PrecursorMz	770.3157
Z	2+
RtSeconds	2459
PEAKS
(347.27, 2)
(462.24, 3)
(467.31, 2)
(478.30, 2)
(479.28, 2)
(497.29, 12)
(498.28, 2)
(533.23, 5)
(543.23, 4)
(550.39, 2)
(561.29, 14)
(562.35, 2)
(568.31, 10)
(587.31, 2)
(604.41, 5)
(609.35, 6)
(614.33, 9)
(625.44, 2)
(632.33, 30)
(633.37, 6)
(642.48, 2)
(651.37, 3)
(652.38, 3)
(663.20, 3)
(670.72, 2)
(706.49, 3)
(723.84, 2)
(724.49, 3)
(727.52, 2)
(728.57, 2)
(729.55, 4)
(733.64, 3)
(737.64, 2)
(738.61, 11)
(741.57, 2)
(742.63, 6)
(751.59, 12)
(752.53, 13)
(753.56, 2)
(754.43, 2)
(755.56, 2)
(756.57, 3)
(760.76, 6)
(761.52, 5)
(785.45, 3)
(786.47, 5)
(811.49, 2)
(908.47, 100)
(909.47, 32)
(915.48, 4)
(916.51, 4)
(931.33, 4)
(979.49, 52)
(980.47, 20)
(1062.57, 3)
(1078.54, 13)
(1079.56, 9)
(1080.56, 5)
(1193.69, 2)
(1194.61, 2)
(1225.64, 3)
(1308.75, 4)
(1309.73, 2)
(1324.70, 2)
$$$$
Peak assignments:
908.47,y8
979.49,y9
909.47,y8 iso1
632.33,b7
980.47,y9 iso1
561.29,b6
1078.54,y10
614.33,b7-H2O
1079.56,y10 iso1
633.37,b7 iso1
609.35,y5
533.23,a6
543.23,b6-H2O
931.33,b10
1062.57,b11
1225.64,y11
462.24,b5
724.49,y6
478.30,y4
562.35,b6 iso1
811.49,y7
347.27,y3
Plausible peptides: {"AGADM(ox)VAPSDMMDGR": 0.99}
Share of listed intensity explained: 66%
Cleavages seen: 9 of 14
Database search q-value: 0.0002
Protein match: Delta-aminolevulinic acid dehydratase (hemB, Q180R7)
Protein's organism: Clostridioides difficile
Order taken from the database: A1-D4, D13-R15

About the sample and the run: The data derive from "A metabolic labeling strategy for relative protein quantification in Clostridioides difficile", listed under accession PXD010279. Origin (species): Clostridioides difficile 630. Enzyme: trypsin. Spectra were acquired by CID fragmentation; the instrument was LTQ Orbitrap Velos. Fragment masses are of low resolution, good to about 0.5 m/z.